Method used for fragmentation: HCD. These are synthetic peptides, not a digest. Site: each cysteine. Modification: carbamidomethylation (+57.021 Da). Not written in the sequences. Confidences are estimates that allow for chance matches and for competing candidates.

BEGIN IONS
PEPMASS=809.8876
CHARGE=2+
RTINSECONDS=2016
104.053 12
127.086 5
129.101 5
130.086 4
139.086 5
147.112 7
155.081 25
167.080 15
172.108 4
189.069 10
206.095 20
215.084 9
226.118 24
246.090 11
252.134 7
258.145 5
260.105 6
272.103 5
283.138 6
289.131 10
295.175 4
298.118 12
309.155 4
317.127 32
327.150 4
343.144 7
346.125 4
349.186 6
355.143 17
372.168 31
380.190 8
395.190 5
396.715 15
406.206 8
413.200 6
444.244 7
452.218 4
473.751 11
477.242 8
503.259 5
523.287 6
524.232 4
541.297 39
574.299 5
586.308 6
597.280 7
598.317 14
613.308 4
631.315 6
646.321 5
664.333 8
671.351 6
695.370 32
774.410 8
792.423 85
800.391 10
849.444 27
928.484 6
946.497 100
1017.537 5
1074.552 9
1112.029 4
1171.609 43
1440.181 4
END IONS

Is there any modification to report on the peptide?
No modification to report.

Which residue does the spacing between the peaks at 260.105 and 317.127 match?
The spacing comes out at 57.022. That corresponds to glycine (G), residue mass 57.021.

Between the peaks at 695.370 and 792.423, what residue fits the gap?
The separation is 97.053, consistent with proline (P) at residue mass 97.053.

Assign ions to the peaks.
147.112 [y1 +K], 444.244 [y4 +PAE], 541.297 [y5 +P], 598.317 [y6 +G], 695.370 [y7 +P], 792.423 [y8 +P], 849.444 [y9 +G], 946.497 [y10 +P], 473.751 [y10^2+], 1017.537 [y11 +A], 1074.552 [y12 +G], 1171.609 [y13 +P], 586.308 [y13^2+], 260.105 [b3 +GAM], 317.127 [b4 +G], 129.101 [y1-H2O], 130.086 [y1-NH3], 258.145 [y2-H2O], 523.287 [y5-H2O], 774.410 [y8-H2O], 928.484 [y10-H2O], 289.131 [a4], 127.086 [int. PG-CO], 155.081 [int. PG], 189.069 [int. MG], 226.118 [int. PGA], 252.134 [int. PGP], 283.138 [int. GAPG], 309.155 [int. GPPG], 343.144 [int. GMPG], 349.186 [int. PGPP], 380.190 [int. PGAPG], 395.190 [int. PPAE], 406.206 [int. PGPPG], 477.242 [int. PGAPGP], 503.259 [int. PGPPGP], 104.053 [immonium M]

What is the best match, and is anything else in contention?
* GAMGMPGAPGPPGPPAEK | confident, 99%

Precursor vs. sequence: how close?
-2.3 ppm, based on a calculated m/z of 809.8894.

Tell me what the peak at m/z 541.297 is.
m/z 541.297 is assigned as y5, that is, the last 5 residues (PPAEK), charge 1+.

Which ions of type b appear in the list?
b3 and b4.

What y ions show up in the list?
y1, y4, y5, y6, y7, y8, y9, y10, y11, y12 and y13.